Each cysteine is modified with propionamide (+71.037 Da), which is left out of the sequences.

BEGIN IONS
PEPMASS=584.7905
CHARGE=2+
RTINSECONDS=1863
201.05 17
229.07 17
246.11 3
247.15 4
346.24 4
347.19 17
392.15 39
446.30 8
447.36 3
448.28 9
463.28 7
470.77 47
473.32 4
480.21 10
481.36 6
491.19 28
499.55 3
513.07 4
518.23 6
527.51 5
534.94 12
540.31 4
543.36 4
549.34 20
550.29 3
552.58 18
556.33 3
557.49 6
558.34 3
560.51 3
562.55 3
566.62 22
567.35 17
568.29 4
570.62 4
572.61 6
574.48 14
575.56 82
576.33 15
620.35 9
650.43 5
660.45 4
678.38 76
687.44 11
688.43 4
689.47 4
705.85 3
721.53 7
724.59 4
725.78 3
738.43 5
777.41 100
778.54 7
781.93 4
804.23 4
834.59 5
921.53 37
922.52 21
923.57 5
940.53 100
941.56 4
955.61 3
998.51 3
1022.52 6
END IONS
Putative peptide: DLYVETTAEK (very high)
Modifications: none
Formula: C51H81N11O20
Theoretical neutral mass: 1167.5659 Da
Explained intensity: 66%
Bond coverage: 7 of 9
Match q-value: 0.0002
Residues whose order the peaks leave open: D1-L2, A8-E9
Fragment annotation: y3 (347.19), y4 (448.28), y5 (549.34), y6 (678.38), y7 (777.41), y8 (940.53), y8^2 (470.77), b2 (229.07), b3 (392.15), b4 (491.19), b5 (620.35), b6 (721.53), b9 (1022.52), y6-H2O (660.45), b4-H2O (473.32), a2 (201.05), a4 (463.28), p-H2O^2 (575.56), y5 13C (550.29), y7 13C (778.54), y8 13C (941.56)

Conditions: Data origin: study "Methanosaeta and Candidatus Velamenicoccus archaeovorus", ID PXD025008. Conditions of this sample: run type: fraction series; organism: Methanosaeta and Candidatus Velamenicoccus archaeovorus (enrichment culture); material: cells; medium: methanogenic medium with limonene as carbon source; extract: 10 000 S pellet (10kS cells); fraction: gel slice 02. Cleavage enzyme: trypsin. The mass spectrometer used was LTQ Orbitrap Velos, with CID as the fragmentation method. Fragments were measured at unit resolution, so match them within 0.5 m/z.